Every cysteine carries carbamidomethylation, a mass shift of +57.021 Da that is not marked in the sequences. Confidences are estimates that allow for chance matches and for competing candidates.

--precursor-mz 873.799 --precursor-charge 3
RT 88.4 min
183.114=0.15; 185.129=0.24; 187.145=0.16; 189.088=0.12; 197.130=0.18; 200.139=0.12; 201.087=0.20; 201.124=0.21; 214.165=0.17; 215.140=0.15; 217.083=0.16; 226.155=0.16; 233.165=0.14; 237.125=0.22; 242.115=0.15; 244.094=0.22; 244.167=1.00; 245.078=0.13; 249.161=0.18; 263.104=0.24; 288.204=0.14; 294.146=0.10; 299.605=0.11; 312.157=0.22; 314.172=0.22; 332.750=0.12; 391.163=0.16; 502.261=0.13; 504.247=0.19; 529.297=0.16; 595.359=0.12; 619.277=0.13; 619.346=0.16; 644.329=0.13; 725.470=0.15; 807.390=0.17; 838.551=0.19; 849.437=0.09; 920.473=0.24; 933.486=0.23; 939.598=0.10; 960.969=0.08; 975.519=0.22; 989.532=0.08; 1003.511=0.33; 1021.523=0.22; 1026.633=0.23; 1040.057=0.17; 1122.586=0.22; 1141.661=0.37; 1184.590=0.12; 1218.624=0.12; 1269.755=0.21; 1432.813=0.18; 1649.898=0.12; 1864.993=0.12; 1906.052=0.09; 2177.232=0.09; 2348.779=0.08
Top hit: ASEKLDYITYLSIFDQLFDIPK - 0.90
Chemical formula: C124H187N25O37 | Share of listed intensity explained: 34% | Bonds covered: 10 of 21 | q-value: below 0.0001 | Protein: Splicing factor 3A subunit 3 (SF3A3, Q12874) | Position in protein: 154-175 | Residues the ladder does not order: A1-L5, L11-I13, D15-L17, F18-I20, P21-K22
Ion assignments:
244.167 y2
619.346 y5
975.519 y8
1122.586 y9
529.297 b5
644.329 b6
807.390 b7
920.473 b8
1021.523 b9
1184.590 b10
226.155 y2-H2O
1003.511 b9-H2O
502.261 b9-H2O 2+
391.163 int FDQ
504.247 int IFDQ

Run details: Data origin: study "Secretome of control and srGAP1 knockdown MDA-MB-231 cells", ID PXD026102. The biological source of the sample is Homo sapiens. The sample: strain: MDA-MB-231; material: conditioned medium (secretome); health: breast cancer; time: 48 h conditioning. Digestion enzyme: trypsin. Acquired on Q Exactive HF.